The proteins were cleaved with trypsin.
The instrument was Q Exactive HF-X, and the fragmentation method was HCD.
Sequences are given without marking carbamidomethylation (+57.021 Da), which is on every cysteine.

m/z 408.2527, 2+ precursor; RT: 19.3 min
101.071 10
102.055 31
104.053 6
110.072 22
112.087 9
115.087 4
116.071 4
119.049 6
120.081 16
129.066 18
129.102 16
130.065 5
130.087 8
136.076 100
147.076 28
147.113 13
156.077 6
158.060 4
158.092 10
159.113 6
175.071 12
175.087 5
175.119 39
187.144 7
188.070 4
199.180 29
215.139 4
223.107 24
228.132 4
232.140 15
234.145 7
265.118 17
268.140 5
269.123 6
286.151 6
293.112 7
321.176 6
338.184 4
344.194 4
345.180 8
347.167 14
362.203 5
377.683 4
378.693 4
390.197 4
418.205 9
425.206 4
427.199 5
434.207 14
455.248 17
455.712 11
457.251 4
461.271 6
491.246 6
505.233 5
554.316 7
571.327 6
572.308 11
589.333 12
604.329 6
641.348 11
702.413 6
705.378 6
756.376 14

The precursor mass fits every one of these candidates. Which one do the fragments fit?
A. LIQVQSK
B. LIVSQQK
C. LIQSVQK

LIQVQSK (A). Per candidate, the matched b and y ions number 6 for A, 3 for B and 4 for C.

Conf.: probable, 90%
Not ruled out: LLQVQSK - unlikely, 5%
Peak assignments for the leading candidate: 101.071 (imm Q), 129.102 (y1-H2O), 130.087 (y1-NH3), 147.113 (y1), 199.180 (a2), 234.145 (y2), 344.194 (y3-H2O), 345.180 (y3-NH3), 362.203 (y3), 461.271 (y4), 572.308 (y5-NH3), 589.333 (y5), 702.413 (y6)